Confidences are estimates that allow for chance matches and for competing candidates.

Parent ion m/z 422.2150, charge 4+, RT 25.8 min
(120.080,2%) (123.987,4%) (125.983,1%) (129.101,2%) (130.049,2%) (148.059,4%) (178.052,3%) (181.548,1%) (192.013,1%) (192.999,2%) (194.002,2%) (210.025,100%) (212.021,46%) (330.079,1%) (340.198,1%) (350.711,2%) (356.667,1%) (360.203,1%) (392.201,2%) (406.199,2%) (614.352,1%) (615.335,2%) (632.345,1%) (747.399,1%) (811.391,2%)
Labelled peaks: 148.059 [y(1)], 356.667 [b(8)^2+], 811.391 [b(9)], 406.199 [b(9)^2+], 130.049 [y(1)-18], 120.080 [b(3)-18^2+]
Proposed peptides:
* AGKGM(+15.99)HGGVPGGKQFIE | 60%
Precursor neutral mass: 1684.831 Da

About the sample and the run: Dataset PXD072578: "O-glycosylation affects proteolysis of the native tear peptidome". Sample: Homo sapiens. Endogenous (native) tear fluid peptides were profiled to characterise circulating O-glycopeptides and how O-glycan proximity affects proteolytic cleavage. Tear fluid from two individual donors and one pooled sample was analysed label-free without enzymatic digestion. No protease was added before measurement. Instrument: Orbitrap Eclipse; fragmentation: HCD.